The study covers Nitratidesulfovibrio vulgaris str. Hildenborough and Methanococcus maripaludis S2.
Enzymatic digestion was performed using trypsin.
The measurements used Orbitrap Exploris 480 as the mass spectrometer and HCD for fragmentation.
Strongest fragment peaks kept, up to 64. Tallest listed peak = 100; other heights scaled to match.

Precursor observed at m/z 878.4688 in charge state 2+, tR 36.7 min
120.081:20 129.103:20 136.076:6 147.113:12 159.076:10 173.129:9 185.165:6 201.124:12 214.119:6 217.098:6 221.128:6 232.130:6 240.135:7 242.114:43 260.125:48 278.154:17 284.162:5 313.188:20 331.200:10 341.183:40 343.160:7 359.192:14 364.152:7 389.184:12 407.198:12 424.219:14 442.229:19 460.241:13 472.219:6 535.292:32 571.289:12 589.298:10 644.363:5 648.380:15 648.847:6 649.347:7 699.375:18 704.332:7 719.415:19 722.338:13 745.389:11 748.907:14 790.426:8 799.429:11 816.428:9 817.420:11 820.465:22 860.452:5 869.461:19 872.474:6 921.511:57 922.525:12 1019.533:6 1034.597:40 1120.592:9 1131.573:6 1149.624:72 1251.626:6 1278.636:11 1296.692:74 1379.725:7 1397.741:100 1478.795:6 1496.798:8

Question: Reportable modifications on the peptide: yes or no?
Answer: No, nothing to report.

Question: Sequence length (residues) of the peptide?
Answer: 16 residues in total.

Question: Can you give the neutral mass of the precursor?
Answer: The neutral mass is 1754.923 Da, from (m/z − 1.00728) × 2.

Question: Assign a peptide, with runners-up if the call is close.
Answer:
* TGTVTFDITTAIKEMK: firm, 99%

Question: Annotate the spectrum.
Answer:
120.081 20 Imm-F
129.103 20 y1-H2O
136.076 6 unknown
147.113 12 y1
159.076 10 b2
173.129 9 internal TV-CO
185.165 6 unknown
201.124 12 internal TV
214.119 6 unknown
217.098 6 unknown
221.128 6 unknown
232.130 6 a3
240.135 7 unknown
242.114 43 b3-H2O
260.125 48 b3
278.154 17 y2
284.162 5 unknown
313.188 20 unknown
331.200 10 a4
341.183 40 b4-H2O
343.160 7 unknown
359.192 14 b4
364.152 7 internal TFD
389.184 12 y3-H2O
407.198 12 y3
424.219 14 unknown
442.229 19 b5-H2O
460.241 13 b5
472.219 6 unknown
535.292 32 y4
571.289 12 unknown
589.298 10 b6-H2O
644.363 5 unknown
648.380 15 y5
648.847 6 y11²⁺
649.347 7 y11²⁺+i
699.375 18 y12²⁺
704.332 7 b7-H2O
719.415 19 y6
722.338 13 b7
745.389 11 unknown
748.907 14 y13²⁺
790.426 8 y14-H2O²⁺
799.429 11 y14²⁺
816.428 9 unknown
817.420 11 b8-H2O
820.465 22 y7
860.452 5 unknown
869.461 19 parent-H2O²⁺
872.474 6 unknown
921.511 57 y8
922.525 12 unknown
1019.533 6 unknown
1034.597 40 y9
1120.592 9 unknown
1131.573 6 unknown
1149.624 72 y10
1251.626 6 unknown
1278.636 11 unknown
1296.692 74 y11
1379.725 7 y12-H2O
1397.741 100 y12
1478.795 6 unknown
1496.798 8 y13

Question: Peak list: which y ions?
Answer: y1, y2, y3, y4, y5, y6, y7, y8, y9, y10, y11, y12, y13 and y14.

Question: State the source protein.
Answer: Large ribosomal subunit protein uL1 (rplA, Q727D0, Nitratidesulfovibrio vulgaris), residues 142 to 157.